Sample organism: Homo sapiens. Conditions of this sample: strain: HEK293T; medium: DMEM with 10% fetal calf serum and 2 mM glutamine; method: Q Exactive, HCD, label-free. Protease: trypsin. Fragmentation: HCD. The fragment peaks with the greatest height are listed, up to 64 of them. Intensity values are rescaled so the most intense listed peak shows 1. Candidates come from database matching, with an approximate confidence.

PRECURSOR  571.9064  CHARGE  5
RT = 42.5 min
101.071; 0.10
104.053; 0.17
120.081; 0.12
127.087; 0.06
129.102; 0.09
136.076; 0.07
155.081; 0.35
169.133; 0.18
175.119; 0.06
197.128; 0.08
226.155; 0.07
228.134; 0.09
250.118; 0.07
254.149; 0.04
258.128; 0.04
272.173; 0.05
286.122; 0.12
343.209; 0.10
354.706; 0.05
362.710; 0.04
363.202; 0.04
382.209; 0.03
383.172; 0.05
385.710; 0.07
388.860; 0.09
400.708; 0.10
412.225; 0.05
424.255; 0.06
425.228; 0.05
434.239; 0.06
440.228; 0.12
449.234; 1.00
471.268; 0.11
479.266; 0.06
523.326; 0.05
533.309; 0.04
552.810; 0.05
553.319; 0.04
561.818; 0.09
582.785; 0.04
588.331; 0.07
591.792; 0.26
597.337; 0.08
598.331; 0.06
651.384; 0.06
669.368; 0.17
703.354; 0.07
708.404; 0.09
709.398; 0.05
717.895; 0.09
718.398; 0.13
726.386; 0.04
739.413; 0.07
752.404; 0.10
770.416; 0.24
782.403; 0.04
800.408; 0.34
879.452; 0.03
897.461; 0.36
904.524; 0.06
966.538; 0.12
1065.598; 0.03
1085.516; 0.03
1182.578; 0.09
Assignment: KAVQGGGATPVVGAVQGPVPGMPPMTQAPR
Certainty: almost certain
Modifications: none
Calculated monoisotopic mass: 2854.4946 Da
Mass error: +0.4 ppm
Intensity explained: 79%
From protein: U1 small nuclear ribonucleoprotein A (SNRPA, P09012)
Protein positions: 123-152
Organism: Homo sapiens
Precursor neutral mass: 2854.496 Da
Ions assigned: 449.234 [y8++], 897.461 [y8], 155.081 [int(GP)], 800.408 [y7], 591.792 [y11++], 770.416 [b9], 169.133 [int(PV-CO)], 104.053 [imm(M)], 669.368 [b8], 440.228 [y8-H2O++], 966.538 [b11], 286.122 [int(PGM)], 471.268 [y4], 400.708 [y7++], 343.209 [y3], 101.071 [imm(Q)], 752.404 [b9-H2O], 561.818 [b13++], 228.134 [int(VQ)], 1182.578 [y11], 597.337 [b14++], 197.128 [int(PV)], 385.710 [b9++], 739.413 [b17++], 703.354 [y6], 588.331 [b14-H2O++], 424.255 [int(PVVGA)], 598.331 [b7], 434.239 [b10++], 175.119 [y1], 127.087 [int(GP-CO)], 272.173 [y2], 383.172 [int(PGMP)], 552.810 [b13-H2O++], 523.326 [int(PVVGAV)], 533.309 [b12++], 254.149 [int(GPV)], 582.785 [y11-H2O++], 382.209 [int(VQGP)], 879.452 [y8-H2O], 1085.516 [y10], 1065.598 [b12]